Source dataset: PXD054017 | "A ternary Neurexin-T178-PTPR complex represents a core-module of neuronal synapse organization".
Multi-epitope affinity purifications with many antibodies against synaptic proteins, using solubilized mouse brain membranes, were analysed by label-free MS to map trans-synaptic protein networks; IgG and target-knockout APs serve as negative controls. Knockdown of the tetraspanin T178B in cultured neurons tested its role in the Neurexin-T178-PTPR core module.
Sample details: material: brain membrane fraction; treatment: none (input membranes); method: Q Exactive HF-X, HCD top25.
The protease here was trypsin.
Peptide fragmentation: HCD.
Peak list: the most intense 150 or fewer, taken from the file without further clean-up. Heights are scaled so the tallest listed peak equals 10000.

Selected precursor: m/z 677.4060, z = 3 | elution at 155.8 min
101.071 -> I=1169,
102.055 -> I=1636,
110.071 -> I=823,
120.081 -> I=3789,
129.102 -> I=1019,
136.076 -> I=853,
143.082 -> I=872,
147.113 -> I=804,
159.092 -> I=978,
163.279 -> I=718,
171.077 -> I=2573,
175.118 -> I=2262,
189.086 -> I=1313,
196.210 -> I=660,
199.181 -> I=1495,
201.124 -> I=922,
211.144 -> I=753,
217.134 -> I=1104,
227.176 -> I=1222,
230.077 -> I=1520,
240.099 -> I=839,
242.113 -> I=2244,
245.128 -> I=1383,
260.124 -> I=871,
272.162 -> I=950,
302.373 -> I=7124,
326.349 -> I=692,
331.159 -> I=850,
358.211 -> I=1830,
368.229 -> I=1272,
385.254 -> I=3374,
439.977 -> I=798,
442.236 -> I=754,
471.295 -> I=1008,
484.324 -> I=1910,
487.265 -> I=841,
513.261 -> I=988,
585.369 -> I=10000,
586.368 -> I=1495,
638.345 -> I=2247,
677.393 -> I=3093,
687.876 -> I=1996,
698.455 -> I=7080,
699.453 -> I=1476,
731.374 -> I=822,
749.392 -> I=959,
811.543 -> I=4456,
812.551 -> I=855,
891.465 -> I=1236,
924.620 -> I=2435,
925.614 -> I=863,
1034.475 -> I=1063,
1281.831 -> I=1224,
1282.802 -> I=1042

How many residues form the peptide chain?
Residues: 19.

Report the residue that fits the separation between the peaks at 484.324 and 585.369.
The difference is 101.045, which corresponds to threonine (T), residue mass 101.048.

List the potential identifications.
* STAASLAFPFLLLLTVPLR - fairly confident
* STAASLAFPFILILTVPLR - doubtful
Leucine and isoleucine cannot be told apart here.

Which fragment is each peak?
y5 at 585.37, y6 at 698.46, y7 at 811.54, F immonium at 120.08, y3 at 385.25, b2-H2O at 171.08, y8 at 924.62, y1 at 175.12, b3-H2O at 242.11, y4 at 484.32, internal PFL at 358.21, internal LL-CO at 199.18, y5 iso1 at 586.37, y6 iso1 at 699.45, internal FP at 245.13, b2 at 189.09, y3-NH3 at 368.23, y11 at 1281.83, internal LL at 227.18, internal FP-CO at 217.13, internal PFLL at 471.30, b6-H2O at 513.26, b8 at 749.39, internal ASL at 272.16, internal SL at 201.12, internal AA at 143.08, b3 at 260.12, y8 iso1 at 925.61, y7 iso1 at 812.55, b4 at 331.16, b8-H2O at 731.37, internal PL at 211.14

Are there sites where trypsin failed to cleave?
Missed sites: 0.